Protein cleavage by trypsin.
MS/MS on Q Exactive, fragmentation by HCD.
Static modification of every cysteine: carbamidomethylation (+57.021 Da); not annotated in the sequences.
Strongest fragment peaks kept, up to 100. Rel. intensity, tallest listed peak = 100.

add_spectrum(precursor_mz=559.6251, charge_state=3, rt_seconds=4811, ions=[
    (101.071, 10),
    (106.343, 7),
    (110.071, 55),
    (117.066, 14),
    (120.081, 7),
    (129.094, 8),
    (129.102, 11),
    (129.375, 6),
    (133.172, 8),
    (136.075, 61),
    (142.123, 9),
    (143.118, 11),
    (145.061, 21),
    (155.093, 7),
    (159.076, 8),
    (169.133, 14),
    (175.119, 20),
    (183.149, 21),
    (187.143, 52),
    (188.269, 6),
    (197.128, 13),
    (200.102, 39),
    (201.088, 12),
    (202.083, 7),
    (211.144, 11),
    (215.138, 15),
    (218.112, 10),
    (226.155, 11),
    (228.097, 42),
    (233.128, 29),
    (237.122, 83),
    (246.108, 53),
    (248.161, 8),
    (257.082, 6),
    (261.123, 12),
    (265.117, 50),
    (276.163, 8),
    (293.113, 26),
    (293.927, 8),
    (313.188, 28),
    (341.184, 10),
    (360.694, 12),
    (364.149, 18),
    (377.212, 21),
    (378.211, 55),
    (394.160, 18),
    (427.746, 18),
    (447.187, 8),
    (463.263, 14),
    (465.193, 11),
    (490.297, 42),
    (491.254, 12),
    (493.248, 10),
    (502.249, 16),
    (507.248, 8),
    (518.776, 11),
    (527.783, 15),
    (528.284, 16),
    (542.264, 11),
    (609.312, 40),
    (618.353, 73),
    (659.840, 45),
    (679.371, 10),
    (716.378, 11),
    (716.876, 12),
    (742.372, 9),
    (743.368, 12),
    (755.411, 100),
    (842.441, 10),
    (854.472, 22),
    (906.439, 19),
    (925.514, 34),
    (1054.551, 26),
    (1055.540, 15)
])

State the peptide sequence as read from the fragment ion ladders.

The neutral mass calculated from the precursor m/z 559.6251 and charge 3+ is 1675.853 Da.

With water plus a proton (19.018) as the starting point, the y ladder from the C-terminus reads:
y1 175.119: +156.101 = R
y2 276.163: +101.044 = T
y3 377.212: +101.049 = T
y4 490.297: +113.085 = L/I
y5 618.353: +128.056 = Q
y6 755.411: +137.058 = H
y7 854.472: +99.061 = V
y8 925.514: +71.042 = A
y9 1054.551: +129.037 = E
From: last y ion; to: whole peptide (MH+); difference: 622.31 = a gap, left open

Reading the b ions from the N-terminus, with a proton (1.007) as the start:
b2 145.061: +144.054 = maybe G + S; order not shown
b3 246.108: +101.047 = T

Joining the ladders at b 246.108 and y 1054.551: 377.21 = a gap, left open

These steps get as far as [gap 144.054]T[gap 377.21]EAVHQLTTR, leaving the gaps open. Leu and Ile weigh the same, so both are written L.

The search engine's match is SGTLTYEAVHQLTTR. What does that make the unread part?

144.054 Da is SG, whose residues add up to 144.053.
377.21 Da is LTY, whose residues add up to 377.195.
Its calculated mass is 1675.853 Da, and the precursor gives 1675.853.

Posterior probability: 0.99
Fragment assignments: immonium Q 101.071; immonium H 110.071; a2 117.066; immonium Y 136.075; b2 145.061; internal-GT 159.076; y1 175.119; internal-TL-CO 187.143; internal-TL-H2O 197.128; internal-EA 201.088; internal-TL 215.138; a3 218.112; b3-H2O 228.097; internal-TY-CO 237.122; b3 246.108; internal-TY 265.117; y2 276.163; internal-YE 293.113; b4-H2O 341.184; internal-YEA 364.149; y3 377.212; y6++ 378.211; internal-TYE 394.160; y7++ 427.746; y8++ 463.263; internal-TYEA 465.193; y4 490.297; y9-H2O++ 518.776; y9++ 527.783; y9++ 13C 528.284; y10++ 609.312; y5 618.353; y11++ 659.840; y12++ 716.378; y12++ 13C 716.876; b14-NH3++ 743.368; y6 755.411; y7 854.472; y8 925.514; y9 1054.551